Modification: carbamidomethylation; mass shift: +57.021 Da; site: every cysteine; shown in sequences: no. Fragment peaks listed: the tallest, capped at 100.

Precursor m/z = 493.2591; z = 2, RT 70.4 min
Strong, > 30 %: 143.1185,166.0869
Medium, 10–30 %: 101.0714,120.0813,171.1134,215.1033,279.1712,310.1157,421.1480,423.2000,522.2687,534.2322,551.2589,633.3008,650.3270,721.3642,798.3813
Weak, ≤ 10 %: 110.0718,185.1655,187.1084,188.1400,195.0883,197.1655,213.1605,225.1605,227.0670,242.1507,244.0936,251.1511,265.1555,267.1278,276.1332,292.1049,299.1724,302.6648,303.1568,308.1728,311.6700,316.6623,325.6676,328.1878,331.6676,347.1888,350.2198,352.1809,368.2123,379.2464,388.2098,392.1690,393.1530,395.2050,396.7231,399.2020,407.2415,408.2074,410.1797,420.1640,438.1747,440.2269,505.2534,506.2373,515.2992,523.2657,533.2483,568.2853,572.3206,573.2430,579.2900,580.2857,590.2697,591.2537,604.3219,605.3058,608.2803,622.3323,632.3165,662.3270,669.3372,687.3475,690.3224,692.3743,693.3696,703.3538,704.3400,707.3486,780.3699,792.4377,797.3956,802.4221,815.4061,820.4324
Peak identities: y1 = 166.0869 | y2 = 265.1555 | y4 = 515.2992 | y5 = 572.3206 | y6 = 687.3475 | y7 = 815.4061 | y7++ = 408.2074 | b2 = 171.1134 | b3 = 299.1724 | b6 = 608.2803 | b7 = 721.3642 | b8 = 820.4324 | y6-H2O = 669.3372 | y7-H2O = 797.3956 | y7-NH3 = 798.3813 | y7-H2O++ = 399.2020 | b6-H2O = 590.2697 | b6-NH3 = 591.2537 | b7-H2O = 703.3538 | b7-NH3 = 704.3400 | b7-H2O++ = 352.1809 | b8-H2O = 802.4221 | a2 = 143.1185 | a6 = 580.2857 | a7 = 693.3696 | a8 = 792.4377 | internal LV-CO = 185.1655 | internal GH = 195.0883 | internal LV = 213.1605 | internal LQ = 242.1507 | internal QD = 244.0936 | internal HL = 251.1511 | internal GHL = 308.1728 | internal DGH = 310.1157 | internal HLV = 350.2198 | internal GHLV = 407.2415 | internal DGHL = 423.2000 | internal QDGH = 438.1747 | imm. Q = 101.0714 | imm. H = 110.0718 | imm. F = 120.0813
What it could be:
1. GLQDGHLVF (99%)
Calculated mass: 984.5029 Da
Mass error: +0.8 ppm
Intensity explained: 59%
Cleavages seen: 7 of 8
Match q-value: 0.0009
Protein match: Basement membrane-specific heparan sulfate proteoglycan core protein (HSPG2, P98160)
Protein's organism: Homo sapiens
Measured neutral mass: 984.504 Da
Stretches of unproven order: G1-L2

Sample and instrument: This one is from Homo sapiens. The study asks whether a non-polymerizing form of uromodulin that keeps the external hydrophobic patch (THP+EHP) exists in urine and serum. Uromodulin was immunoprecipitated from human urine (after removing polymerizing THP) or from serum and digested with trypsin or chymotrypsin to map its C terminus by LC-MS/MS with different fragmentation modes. Recorded for this sample: method: Orbitrap Fusion Lumos, chymotrypsin digest, EThcD. Enzymatic digestion was performed using chymotrypsin. Acquired with HCD fragmentation.